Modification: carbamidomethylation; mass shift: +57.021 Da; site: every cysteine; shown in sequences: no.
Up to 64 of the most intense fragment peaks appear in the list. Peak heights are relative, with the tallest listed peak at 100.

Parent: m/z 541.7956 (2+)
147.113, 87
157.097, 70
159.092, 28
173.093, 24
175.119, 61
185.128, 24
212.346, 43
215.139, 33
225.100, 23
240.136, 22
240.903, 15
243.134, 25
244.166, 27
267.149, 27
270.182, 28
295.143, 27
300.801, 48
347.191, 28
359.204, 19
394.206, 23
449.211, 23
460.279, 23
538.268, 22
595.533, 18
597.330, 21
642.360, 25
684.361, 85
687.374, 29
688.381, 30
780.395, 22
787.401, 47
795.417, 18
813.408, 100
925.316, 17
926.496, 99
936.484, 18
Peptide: GVLESHLAEK
Assignment confidence: confident
Molecular formula: C47H79N13O16 | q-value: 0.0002 | Protein match: Soluble calcium-activated nucleotidase 1 (Cant1, Q8K4Y7) | Order not shown by the fragments: G1-V2, A8-E9
What each peak is:
| m/z | ion |
|---|---|
| 147.113 | y1 |
| 157.097 | b2 |
| 185.128 | int. LA |
| 215.139 | int. LE-CO |
| 225.100 | int. SH |
| 243.134 | int. LE |
| 270.182 | b3 |
| 347.191 | y3 |
| 460.279 | y4 |
| 597.330 | y5 |
| 684.361 | y6 |
| 813.408 | y7 |
| 926.496 | y8 |
| 936.484 | b9 |

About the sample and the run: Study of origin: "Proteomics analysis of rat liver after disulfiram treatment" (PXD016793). Sample from Rattus norvegicus. The sample: strain: Sprague-Dawley; material: liver; treatment: none (standard diet alone); dose: 0 mg/kg body weight; medium: standard diet; time: 12 weeks. The proteins were cleaved with trypsin. Tandem mass spectra were obtained on Q Exactive by means of HCD fragmentation.